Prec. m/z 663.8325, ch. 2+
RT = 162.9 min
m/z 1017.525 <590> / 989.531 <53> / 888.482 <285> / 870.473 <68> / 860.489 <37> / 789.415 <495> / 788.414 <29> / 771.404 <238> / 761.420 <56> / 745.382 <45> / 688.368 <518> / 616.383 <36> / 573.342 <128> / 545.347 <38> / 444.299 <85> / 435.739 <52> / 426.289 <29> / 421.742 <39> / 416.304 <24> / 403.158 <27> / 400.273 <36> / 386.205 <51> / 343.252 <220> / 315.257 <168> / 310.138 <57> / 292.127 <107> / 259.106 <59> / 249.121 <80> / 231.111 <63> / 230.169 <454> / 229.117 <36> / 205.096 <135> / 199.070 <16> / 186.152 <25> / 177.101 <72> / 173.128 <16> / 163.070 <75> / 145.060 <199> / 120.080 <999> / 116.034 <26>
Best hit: [TMT6plex]-ITEDTVEFGS
Assignment confidence: confident, 99%
Could also be: -
Modified residues: a TMT 6/10/11-plex tag on the N-terminus; Calculated monoisotopic mass: 1325.6554 Da; Precursor error: -3.7 ppm; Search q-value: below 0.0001; Neutral mass: 1325.650 Da
Peaks accounted for: 163.070 -> y2 +GS, 310.138 -> y3 +F, 343.252 -> b1 +[TMT6plex]-I, 444.299 -> b2 +T, 573.342 -> b3 +E, 688.368 -> b4 +D, 789.415 -> b5 +T, 888.482 -> b6 +V, 1017.525 -> b7 +E, 145.060 -> y2-H2O, 292.127 -> y3-H2O, 426.289 -> b2-H2O, 771.404 -> b5-H2O, 870.473 -> b6-H2O, 315.257 -> a1, 416.304 -> a2, 545.347 -> a3, 761.420 -> a5, 860.489 -> a6, 989.531 -> a7, 177.101 -> int. FG-CO, 205.096 -> int. FG, 229.117 -> int. VE, 120.080 -> F immonium, 230.169 -> intact tag

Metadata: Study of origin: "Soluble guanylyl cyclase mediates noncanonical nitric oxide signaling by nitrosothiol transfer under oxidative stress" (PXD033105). Organisms in this study: Mus musculus and Rattus norvegicus. enzyme=trypsin. The instrument was Q Exactive HF.